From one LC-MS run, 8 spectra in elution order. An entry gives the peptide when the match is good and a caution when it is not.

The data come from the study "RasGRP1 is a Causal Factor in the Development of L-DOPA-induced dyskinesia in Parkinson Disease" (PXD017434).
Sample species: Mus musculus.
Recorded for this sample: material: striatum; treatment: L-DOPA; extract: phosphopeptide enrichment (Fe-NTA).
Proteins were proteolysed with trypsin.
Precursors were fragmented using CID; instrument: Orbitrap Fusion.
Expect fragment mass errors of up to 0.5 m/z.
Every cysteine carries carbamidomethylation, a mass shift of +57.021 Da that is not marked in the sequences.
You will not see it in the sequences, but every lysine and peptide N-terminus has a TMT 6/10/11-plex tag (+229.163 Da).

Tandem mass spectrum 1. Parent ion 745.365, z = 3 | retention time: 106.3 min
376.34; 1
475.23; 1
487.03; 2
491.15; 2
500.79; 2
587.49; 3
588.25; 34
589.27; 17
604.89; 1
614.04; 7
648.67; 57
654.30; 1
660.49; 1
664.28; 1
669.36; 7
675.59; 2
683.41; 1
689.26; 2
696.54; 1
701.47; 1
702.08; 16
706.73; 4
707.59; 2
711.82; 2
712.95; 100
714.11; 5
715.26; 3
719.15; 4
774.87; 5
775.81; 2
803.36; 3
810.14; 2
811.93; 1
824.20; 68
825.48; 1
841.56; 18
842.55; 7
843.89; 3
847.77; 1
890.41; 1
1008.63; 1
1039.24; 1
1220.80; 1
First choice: SGQASPSRPES(+79.97)PRPPFDL - 0.90
Mods: phosphorylation on S11 | Calculated monoisotopic mass: 2233.0732 Da
Peak assignments: 588.25: y5, 841.56: y7, 500.79: b8++, 614.04: b10++, 824.20: b13++, 702.08: b17+++, 648.67: b11-H3PO4++, 774.87: b13-H3PO4++, 712.95: parent-H3PO4+++, 589.27: y5 13C, 842.55: y7 13C

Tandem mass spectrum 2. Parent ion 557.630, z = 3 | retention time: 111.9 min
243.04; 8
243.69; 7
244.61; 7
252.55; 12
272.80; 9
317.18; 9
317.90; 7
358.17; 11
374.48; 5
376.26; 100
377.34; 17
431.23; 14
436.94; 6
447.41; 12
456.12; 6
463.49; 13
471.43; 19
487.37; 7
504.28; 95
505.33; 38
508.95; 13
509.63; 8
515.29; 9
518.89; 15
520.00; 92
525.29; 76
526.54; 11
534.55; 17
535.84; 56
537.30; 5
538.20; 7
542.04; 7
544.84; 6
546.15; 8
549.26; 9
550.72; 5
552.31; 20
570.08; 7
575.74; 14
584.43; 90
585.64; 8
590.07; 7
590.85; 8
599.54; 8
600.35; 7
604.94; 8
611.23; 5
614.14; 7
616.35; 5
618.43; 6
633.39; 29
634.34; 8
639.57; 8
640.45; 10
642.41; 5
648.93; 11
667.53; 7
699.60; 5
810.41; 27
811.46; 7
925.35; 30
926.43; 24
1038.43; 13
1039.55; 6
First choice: QTS(+79.97)LADLEQK - 0.70 or QT(+79.97)SLADLEQK - 0.30
Too few site-determining ions to place the modification firmly.
Peak assignments (best match): 376.26: y1, 504.28: y2, 252.55: y2++, 633.39: y3, 317.18: y3++, 358.17: b1, 810.41: b5, 925.35: b6, 463.49: b6++, 1038.43: b7, 520.00: b7++, 584.43: b8++, 616.35: y3-NH3, 431.23: a2 or y5++, 525.29: parent-H3PO4+++, 377.34: y1 13C, 505.33: y2 13C, 634.34: y3 13C, 811.46: b5 13C, 1039.55: b7 13C

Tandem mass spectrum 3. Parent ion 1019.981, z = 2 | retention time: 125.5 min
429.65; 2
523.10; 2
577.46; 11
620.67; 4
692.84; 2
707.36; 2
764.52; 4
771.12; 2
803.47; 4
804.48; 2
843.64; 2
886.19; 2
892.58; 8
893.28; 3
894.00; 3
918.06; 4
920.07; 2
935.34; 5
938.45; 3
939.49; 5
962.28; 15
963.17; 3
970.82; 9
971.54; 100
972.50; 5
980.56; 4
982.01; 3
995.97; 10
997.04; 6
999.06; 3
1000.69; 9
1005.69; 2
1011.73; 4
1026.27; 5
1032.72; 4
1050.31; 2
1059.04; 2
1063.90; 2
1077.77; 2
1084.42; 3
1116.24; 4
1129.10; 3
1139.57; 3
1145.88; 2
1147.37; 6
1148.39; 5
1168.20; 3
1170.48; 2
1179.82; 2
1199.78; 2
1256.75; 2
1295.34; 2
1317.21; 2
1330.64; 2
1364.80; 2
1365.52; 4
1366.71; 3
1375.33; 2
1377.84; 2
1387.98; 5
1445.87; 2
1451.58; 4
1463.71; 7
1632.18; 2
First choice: GGLYNS(+79.97)MDSLDSNK - 0.80 or GGLYNSMDS(+79.97)LDSNK - 0.05
Too few site-determining ions to place the modification firmly.
Peak assignments (best match): 577.46: y3, 892.58: y6, 1032.72: b7, 1147.37: b8, 803.47: b6-H3PO4, 1330.64: b10-NH3, 1364.80: b11-H3PO4, 1451.58: b12-H3PO4, 970.82: parent-H3PO4++, 804.48: b6-H3PO4 13C, 1148.39: b8 13C

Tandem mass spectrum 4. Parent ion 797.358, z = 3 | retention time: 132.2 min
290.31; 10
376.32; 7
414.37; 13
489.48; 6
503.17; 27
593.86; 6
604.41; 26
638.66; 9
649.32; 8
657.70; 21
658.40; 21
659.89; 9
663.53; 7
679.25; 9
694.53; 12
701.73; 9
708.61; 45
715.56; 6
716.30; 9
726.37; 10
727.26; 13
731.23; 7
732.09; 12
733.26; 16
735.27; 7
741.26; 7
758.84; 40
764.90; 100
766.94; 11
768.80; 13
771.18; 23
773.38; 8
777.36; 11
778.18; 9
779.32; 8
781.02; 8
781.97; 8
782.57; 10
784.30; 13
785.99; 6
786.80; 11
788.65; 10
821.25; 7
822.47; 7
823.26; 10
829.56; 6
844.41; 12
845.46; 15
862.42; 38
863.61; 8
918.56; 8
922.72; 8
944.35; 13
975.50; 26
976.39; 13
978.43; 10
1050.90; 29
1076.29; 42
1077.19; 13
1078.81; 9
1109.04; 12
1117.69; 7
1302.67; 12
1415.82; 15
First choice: NSGY(+79.97)DTEPEIIEETNVDR - 0.80 or NS(+79.97)GYDTEPEIIEETNVDR - 0.15
Too few site-determining ions to place the modification firmly.
Peak assignments (best match): 290.31: y2, 503.17: y4, 604.41: y5, 733.26: y6, 862.42: y7, 975.50: y8, 657.70: y11++, 731.23: b4, 1076.29: b7, 1302.67: b9, 708.61: b10++, 764.90: b11++, 829.56: b12++, 944.35: b14++, 1050.90: b16++, 715.56: y6-H2O, 716.30: y6-NH3, 844.41: y7-H2O, 845.46: y7-NH3, 863.61: y7 13C, 976.39: y8 13C, 1077.19: b7 13C

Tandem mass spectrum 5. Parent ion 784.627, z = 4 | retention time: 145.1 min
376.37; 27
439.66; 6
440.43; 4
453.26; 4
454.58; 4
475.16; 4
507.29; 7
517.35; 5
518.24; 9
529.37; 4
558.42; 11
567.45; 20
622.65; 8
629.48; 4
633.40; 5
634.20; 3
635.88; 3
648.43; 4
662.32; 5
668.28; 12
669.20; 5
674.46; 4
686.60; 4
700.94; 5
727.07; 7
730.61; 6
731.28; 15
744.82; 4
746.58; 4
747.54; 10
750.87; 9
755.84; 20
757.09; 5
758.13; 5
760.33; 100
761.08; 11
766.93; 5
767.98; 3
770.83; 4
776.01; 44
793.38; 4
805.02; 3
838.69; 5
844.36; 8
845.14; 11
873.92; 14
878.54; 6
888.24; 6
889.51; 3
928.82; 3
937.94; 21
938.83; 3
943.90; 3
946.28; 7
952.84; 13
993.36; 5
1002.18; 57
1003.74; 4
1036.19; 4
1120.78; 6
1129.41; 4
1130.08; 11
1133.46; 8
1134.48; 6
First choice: TTS(+79.97)FAESCKPVQQPSAFGS(+79.97)MK - 0.40 or T(+79.97)TSFAESCKPVQQPSAFGS(+79.97)MK - 0.25 or TT(+79.97)SFAESCKPVQQPSAFGS(+79.97)MK - 0.25 or TTSFAES(+79.97)CKPVQQPSAFGS(+79.97)MK - 0.05
Too few site-determining ions to place the modification firmly.
Peak assignments (best match): 376.37: y1, 507.29: y2, 731.28: y4, 1133.46: y8, 567.45: y8++, 793.38: y12++, 946.28: b6, 776.01: b9++, 873.92: b11++, 937.94: b12++, 1002.18: b13++, 633.40: y4-H3PO4, 518.24: y8-H3PO4++, 952.84: b13-H3PO4++, 760.33: parent-H3PO4++++, 1134.48: y8 13C

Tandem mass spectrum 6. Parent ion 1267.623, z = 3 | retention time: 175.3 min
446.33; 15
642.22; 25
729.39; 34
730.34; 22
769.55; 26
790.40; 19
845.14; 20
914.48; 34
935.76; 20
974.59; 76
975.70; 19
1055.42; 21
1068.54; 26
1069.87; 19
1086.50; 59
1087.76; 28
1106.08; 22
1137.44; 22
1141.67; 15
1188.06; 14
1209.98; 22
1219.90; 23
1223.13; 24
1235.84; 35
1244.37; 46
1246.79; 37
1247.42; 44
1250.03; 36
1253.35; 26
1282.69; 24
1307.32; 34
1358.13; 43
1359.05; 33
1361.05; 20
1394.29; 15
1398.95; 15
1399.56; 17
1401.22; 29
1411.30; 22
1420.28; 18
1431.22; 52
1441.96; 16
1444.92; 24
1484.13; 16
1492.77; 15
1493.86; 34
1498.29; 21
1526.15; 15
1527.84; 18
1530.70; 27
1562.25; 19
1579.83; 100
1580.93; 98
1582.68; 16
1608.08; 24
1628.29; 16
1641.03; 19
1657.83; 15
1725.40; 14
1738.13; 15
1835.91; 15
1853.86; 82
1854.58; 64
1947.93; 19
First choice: SS(+79.97)PGLYTAPVQDSLQPTAVSPTYSSDISPVSPSR - 0.75 or S(+79.97)SPGLYTAPVQDSLQPTAVSPTYSSDISPVSPSR - 0.05
Too few site-determining ions to place the modification firmly.
Peak assignments (best match): 446.33: y4, 642.22: y6, 729.39: y7, 1492.77: y14, 1579.83: y15, 790.40: y15++, 1947.93: y19, 974.59: y19++, 1358.13: y26++, 1526.15: y29++, 1582.68: y30++, 914.48: b6, 1086.50: b8, 1282.69: b10, 1853.86: b15, 1068.54: b8-H2O, 1835.91: b15-H2O, 1106.08: b20-H3PO4++, 1431.22: b26-H3PO4++, 1527.84: b27-H2O++, 1580.93: y15 13C

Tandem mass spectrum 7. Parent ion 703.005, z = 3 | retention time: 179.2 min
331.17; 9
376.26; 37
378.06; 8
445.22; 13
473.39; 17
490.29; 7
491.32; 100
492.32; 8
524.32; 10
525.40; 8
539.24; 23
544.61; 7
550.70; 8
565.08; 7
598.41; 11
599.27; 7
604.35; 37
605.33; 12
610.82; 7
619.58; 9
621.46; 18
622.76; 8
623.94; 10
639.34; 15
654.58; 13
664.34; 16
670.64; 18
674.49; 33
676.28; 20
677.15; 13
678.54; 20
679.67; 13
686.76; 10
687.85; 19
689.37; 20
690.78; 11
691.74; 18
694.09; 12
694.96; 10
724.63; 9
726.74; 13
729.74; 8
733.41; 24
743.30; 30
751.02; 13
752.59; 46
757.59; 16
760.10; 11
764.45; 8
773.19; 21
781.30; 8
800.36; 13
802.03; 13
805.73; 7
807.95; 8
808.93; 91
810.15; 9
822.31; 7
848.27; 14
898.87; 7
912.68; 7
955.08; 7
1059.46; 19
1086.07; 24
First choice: TPSFTS(+79.97)EWEEIDK - 0.35 or TPS(+79.97)FTSEWEEIDK - 0.25 or TPSFT(+79.97)SEWEEIDK - 0.25 or T(+79.97)PSFTSEWEEIDK - 0.10
Too few site-determining ions to place the modification firmly.
Peak assignments (best match): 376.26: y1, 491.32: y2, 604.35: y3, 733.41: y4, 331.17: b1, 1059.46: b7, 687.85: b9++, 752.59: b10++, 808.93: b11++, 674.49: y9-H3PO4++, 743.30: b10-H2O++, 760.10: b11-H3PO4++, 670.64: parent-H3PO4+++, 492.32: y2 13C, 605.33: y3 13C

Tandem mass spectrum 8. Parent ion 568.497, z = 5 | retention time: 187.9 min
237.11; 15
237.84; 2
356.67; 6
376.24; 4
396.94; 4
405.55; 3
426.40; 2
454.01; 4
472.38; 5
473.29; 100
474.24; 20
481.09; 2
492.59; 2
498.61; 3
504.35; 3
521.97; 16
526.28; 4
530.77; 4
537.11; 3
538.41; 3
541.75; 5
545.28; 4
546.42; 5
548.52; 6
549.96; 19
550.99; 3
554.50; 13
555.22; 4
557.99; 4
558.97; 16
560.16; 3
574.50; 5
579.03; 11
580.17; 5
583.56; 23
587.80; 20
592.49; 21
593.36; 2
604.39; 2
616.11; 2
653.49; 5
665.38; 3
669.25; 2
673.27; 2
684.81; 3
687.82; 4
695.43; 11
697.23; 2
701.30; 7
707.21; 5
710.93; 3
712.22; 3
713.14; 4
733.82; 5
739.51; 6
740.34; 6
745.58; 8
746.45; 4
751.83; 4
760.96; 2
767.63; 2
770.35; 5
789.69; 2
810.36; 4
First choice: S(+79.97)APSSAPSTPLSTDAPEFLSIPK - 0.35 or SAPS(+79.97)SAPSTPLSTDAPEFLSIPK - 0.30 or SAPSS(+79.97)APSTPLSTDAPEFLSIPK - 0.20
Too few site-determining ions to place the modification firmly.
Peak assignments (best match): 376.24: y1, 473.29: y2, 237.11: y2++, 810.36: b6, 554.50: b4-H3PO4, 474.24: y2 13C